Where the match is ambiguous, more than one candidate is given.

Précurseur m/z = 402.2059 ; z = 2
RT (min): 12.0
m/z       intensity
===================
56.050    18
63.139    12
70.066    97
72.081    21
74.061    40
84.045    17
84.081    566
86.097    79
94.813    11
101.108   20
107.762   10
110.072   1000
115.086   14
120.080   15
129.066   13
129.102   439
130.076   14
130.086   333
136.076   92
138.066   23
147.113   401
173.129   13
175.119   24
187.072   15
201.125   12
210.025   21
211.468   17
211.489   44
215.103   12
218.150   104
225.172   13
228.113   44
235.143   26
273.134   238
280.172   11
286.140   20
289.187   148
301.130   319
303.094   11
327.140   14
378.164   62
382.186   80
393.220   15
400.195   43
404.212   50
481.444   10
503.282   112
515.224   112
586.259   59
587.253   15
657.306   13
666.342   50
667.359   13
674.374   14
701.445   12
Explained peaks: 147.11 (y1+), 218.15 (y2+), 289.19 (y3+), 404.21 (y4+), 503.28 (y5+), 666.34 (y6+), 301.13 (b2+), 400.20 (b3+), 515.22 (b4+), 586.26 (b5+), 129.10 (y1-H2O+), 130.09 (y1-NH3+), 201.13 (y2-NH3+), 382.19 (b3-H2O+), 273.13 (a2+), 187.07 (int DA), 215.10 (int VD), 286.14 (int VDA), 378.16 (int YVD), 72.08 (V immonium), 84.08 (K-NH3 immonium), 101.11 (K immonium), 110.07 (H immonium), 136.08 (Y immonium)
Matches:
* HYVDAAK	very high
Mods: none | Mass error: -0.1 ppm | Explained intensity: 86% | Bond coverage: 6 of 6 | Order not fixed by the main ion series: none

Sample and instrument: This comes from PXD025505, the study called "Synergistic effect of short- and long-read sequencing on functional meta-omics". Experimental condition: organism: human gut metagenome; material: feces; clinical group: healthy; extract: protein fraction from sequential DNA/RNA/protein extraction, in-gel tryptic digest. Proteins were digested with trypsin. Spectra from Q Exactive HF.